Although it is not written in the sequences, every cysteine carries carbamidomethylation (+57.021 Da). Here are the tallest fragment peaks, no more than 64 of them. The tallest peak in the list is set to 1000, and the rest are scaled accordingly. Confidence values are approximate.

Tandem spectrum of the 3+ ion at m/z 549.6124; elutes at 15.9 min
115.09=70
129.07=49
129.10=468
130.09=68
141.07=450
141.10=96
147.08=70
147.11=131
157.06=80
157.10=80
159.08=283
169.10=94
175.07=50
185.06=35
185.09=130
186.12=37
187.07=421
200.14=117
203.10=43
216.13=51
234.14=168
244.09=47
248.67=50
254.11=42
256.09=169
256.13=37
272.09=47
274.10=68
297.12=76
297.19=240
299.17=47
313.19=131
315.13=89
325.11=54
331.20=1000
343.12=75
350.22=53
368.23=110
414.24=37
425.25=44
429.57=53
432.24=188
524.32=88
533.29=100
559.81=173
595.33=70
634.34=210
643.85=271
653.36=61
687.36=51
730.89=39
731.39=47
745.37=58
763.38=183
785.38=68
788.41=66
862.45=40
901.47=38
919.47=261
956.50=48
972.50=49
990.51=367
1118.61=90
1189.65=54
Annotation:
147.11	y1 +K
234.14	y2 +S
331.20	y3 +P
432.24	y4 +T
533.29	y5 +T
634.34	y6 +T
763.38	y7 +E
862.45	y8 +V
919.47	y9 +G
990.51	y10 +A
1118.61	y11 +K
559.81	y11++
1189.65	y12 +A
595.33	y12++
643.85	y13++ +P
687.36	y14++ +S
187.07	b2 +AD
274.10	b3 +S
785.38	b9
129.10	y1-H2O
130.09	y1-NH3
216.13	y2-H2O
313.19	y3-H2O
157.10	y3-H2O++
414.24	y4-H2O
745.37	y7-H2O
901.47	y9-H2O
972.50	y10-H2O
256.09	b3-H2O
343.12	b4-H2O
159.08	a2
129.07	int(AG)
141.10	int(PA-CO)
147.08	int(SS-CO)
157.06	int(SS-H2O)
169.10	int(PA)
175.07	int(SS)
185.09	int(SP)
200.14	int(AK)
203.10	int(TT)
256.13	int(SPA)
297.19	int(PAK)
368.23	int(PAKA)
425.25	int(PAKAG)
Call: ADSSPAKAGVETTTPSK 99%
Precursor mass error: -0.3 ppm
Observed mass: 1645.815 Da
Order taken from the database: A1-D2

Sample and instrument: Conditions of this sample: run type: standard. The method of fragmentation was HCD. The peptides are synthetic standards.